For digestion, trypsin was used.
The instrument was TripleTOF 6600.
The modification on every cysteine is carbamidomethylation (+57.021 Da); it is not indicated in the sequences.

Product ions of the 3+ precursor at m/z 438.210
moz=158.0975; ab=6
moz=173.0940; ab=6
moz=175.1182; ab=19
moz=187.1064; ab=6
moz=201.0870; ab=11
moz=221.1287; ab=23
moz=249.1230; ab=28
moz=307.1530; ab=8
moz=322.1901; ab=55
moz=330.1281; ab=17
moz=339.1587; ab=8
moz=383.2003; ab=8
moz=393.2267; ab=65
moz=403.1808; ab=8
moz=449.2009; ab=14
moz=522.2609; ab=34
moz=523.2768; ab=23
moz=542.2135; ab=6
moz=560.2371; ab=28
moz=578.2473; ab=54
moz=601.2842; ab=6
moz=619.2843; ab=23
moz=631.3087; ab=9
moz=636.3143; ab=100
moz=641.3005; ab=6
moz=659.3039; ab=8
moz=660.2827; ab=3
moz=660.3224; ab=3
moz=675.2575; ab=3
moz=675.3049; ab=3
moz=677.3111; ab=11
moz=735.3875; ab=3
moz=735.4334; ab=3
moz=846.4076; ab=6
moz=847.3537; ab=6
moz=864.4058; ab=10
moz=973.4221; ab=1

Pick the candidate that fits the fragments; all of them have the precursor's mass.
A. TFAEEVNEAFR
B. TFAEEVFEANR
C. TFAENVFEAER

The answer is A. Number of matched b and y ions: 11 for A, 8 for B and 4 for C.

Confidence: confident
Ion assignments:
mz,ion
175.1182,y1+ +R
322.1901,y2+ +F
393.2267,y3+ +A
522.2609,y4+ +E
636.3143,y5+ +N
735.3875,y6+ +V
864.4058,y7+ +E
249.1230,b2+ +TF
449.2009,b4+ +AE
578.2473,b5+ +E
677.3111,b6+ +V
619.2843,y5-NH3+
846.4076,y7-H2O+
560.2371,b5-H2O+
659.3039,b6-H2O+
973.4221,b9-H2O+
221.1287,a2+
201.0870,internal AE
330.1281,internal AEE